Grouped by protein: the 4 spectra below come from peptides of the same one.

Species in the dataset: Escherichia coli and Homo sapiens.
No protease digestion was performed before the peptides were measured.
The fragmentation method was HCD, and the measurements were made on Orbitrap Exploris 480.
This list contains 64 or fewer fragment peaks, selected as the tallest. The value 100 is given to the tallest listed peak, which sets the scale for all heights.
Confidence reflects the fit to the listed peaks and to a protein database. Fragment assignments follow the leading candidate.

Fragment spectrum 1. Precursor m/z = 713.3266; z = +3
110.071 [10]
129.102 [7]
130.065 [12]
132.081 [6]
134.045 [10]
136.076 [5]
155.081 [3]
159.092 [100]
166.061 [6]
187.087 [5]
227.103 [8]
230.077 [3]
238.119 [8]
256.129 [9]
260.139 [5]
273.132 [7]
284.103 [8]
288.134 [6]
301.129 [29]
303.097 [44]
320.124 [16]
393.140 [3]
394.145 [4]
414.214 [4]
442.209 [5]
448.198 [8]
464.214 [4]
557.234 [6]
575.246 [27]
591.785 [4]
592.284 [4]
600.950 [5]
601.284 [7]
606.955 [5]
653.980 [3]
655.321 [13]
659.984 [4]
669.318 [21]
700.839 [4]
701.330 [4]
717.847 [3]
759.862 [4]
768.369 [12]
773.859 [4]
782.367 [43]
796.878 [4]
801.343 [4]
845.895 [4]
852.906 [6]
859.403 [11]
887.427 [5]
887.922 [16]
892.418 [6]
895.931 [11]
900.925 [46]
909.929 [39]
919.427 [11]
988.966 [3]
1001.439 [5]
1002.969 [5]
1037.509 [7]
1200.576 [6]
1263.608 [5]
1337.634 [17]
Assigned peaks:
  110.071 imm(H)
  134.045 y1+
  136.076 imm(Y)
  155.081 internal PG
  159.092 imm(W)
  227.103 internal PE
  238.119 internal PGT-H2O
  256.129 internal PGT
  260.139 internal TW-CO
  273.132 a2+
  288.134 internal TW
  301.129 b2+
  320.124 y2+
  442.209 internal PGTW
  448.198 b3+
  557.234 y5-H2O+
  575.246 y5+
  591.785 b9-H2O++
  592.284 b9-H2O++ 13C
  669.318 b10++
  717.847 b11++
  773.859 b12-NH3++
  782.367 b12++
  801.343 y7+
  845.895 y14++
  859.403 b14++
  900.925 b15-H2O++
  909.929 b15++
  919.427 y15++
  1001.439 b7+
  1002.969 b16++
  1200.576 b9+
  1337.634 b10+
Best candidate: YHFHRMEKAHPEPGTWD (prob. 99%)

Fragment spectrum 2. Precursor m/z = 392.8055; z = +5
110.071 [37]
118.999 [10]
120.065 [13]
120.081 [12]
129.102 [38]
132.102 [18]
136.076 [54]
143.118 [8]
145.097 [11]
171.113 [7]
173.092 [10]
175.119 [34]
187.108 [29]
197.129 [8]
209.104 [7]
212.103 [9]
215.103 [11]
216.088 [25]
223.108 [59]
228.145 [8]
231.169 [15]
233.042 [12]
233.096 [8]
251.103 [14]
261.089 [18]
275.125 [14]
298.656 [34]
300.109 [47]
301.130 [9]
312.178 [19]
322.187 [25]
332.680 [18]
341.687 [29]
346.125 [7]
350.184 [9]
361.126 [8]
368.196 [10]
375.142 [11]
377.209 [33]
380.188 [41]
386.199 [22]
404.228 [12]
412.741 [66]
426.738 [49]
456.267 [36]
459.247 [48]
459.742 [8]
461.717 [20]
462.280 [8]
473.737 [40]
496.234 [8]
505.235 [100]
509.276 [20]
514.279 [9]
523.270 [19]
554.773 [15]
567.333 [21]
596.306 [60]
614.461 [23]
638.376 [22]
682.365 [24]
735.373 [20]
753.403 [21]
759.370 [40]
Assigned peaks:
  110.071 imm(H)
  120.081 imm(F)
  136.076 imm(Y)
  143.118 internal VA-CO
  171.113 internal VA
  175.119 y1+
  187.108 internal VS
  212.103 internal NP
  215.103 internal DV
  223.108 internal SY-CO
  228.145 b2+
  251.103 internal SY
  298.656 y4++
  301.130 internal YH
  312.178 y2+
  332.680 b6-H2O++
  341.687 b6++
  380.188 y5++
  426.738 b8++
  459.247 y3+
  461.717 y6++
  496.234 y7-H2O++
  505.235 y7++
  554.773 y8++
  567.333 b5+
  596.306 y4+
  682.365 b6+
  759.370 y5+
Best candidate: ARNPKDVAVSYYHFHR (prob. 98%)

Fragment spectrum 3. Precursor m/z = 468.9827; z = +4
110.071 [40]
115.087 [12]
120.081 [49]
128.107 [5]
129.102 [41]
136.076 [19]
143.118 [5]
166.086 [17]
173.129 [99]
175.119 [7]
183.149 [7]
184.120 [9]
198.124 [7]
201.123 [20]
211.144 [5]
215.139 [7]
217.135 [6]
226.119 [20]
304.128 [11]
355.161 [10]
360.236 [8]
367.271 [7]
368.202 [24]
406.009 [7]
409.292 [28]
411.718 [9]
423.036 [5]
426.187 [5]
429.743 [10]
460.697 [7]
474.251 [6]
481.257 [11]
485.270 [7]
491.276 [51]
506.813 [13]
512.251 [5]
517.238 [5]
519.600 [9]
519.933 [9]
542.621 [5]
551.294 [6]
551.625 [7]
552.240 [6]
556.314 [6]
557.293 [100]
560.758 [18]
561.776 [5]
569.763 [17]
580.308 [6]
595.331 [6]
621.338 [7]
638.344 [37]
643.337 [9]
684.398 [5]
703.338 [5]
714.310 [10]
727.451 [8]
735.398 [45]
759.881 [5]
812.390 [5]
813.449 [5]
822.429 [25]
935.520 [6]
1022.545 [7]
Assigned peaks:
  110.071 imm(H)
  120.081 imm(F)
  173.129 internal SI-CO
  198.124 a2+
  201.123 internal SI
  226.119 b2+
  355.161 b3+
  360.236 y3+
  368.202 y6++
  411.718 y7++
  426.187 b7++
  460.697 b8-H2O++
  474.251 y4-NH3+
  491.276 y4+
  517.238 b9-H2O++
  560.758 b10-H2O++
  569.763 b10++
  580.308 y10++
  638.344 y5+
  703.338 y12++
  714.310 b6+
  735.398 y6+
  759.881 y13++
  822.429 y7+
  935.520 y8+
  1022.545 y9+
Best candidate: PQELMDHSISPFMRKG (prob. 99%)

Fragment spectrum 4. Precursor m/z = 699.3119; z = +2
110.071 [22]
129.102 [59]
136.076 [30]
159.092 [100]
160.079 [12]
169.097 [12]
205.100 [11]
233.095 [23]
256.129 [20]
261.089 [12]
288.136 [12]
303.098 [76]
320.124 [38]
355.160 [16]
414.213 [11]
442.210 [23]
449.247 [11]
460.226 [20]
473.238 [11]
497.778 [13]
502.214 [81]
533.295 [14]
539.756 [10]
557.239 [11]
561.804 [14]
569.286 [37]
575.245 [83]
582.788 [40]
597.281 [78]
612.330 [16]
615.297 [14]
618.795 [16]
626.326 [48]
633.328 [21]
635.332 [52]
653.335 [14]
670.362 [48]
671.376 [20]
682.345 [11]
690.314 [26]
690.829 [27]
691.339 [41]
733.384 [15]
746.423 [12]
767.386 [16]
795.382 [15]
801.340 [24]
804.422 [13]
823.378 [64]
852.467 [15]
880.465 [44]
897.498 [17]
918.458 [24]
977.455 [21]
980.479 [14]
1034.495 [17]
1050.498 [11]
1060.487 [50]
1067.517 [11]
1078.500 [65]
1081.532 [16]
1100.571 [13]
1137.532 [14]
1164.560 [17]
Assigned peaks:
  110.071 imm(H)
  159.092 imm(W)
  233.095 a2+
  256.129 internal PGT
  261.089 b2+
  320.124 y2+
  442.210 b4-H2O+
  460.226 b4+
  539.756 b10++
  557.239 y5-H2O+
  569.286 a5+
  575.245 y5+
  597.281 b5+
  690.314 precursor-H2O++
  795.382 a7+
  801.340 y7+
  823.378 b7+
  977.455 b9+
  1050.498 a10+
  1060.487 b10-H2O+
  1078.500 b10+
  1137.532 y10+
Best candidate: MEKAHPEPGTWD (prob. 99%)

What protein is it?
Sulfotransferase 1A3 (SULT1A3, P0DMM9, Homo sapiens).

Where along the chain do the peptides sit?
ARNPKDVAVSYYHFHR (129-144), YHFHRMEKAHPEPGTWD (140-156), MEKAHPEPGTWD (145-156), PQELMDHSISPFMRKG (244-259).

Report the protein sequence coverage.
covered=44; length=295 residues; coverage=15%